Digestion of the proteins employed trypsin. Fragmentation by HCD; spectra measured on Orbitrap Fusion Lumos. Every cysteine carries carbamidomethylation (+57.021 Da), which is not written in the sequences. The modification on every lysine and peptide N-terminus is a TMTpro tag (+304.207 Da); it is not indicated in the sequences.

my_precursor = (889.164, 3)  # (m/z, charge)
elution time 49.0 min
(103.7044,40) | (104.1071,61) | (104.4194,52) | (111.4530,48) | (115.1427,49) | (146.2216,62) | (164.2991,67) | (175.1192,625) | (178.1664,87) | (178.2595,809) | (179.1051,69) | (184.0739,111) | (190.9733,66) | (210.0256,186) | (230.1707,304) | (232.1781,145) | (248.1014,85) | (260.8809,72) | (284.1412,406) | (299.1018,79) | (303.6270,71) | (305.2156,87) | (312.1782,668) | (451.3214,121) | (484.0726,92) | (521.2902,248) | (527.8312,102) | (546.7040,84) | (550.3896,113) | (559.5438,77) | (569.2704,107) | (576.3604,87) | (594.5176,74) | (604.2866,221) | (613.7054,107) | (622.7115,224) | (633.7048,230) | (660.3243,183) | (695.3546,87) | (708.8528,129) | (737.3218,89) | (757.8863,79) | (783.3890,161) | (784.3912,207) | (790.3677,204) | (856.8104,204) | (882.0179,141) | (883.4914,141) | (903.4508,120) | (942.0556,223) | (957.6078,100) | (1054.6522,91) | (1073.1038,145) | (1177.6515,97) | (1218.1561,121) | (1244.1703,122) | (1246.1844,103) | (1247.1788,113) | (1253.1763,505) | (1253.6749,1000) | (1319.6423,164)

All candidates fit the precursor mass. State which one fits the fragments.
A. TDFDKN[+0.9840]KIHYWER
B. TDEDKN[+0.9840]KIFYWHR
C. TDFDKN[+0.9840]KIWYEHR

C.

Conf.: good
Matched peaks: 175.12 y1 | 305.22 whole tag | 312.18 y2 | 521.29 b2 | 604.29 y4 | 783.39 b4 | 790.37 y5 | 882.02 b7++ | 883.49 p-NH3+++ | 903.45 y6 | 942.06 y9++ | 1073.10 y11++ | 1177.65 b11++ | 1246.18 b12++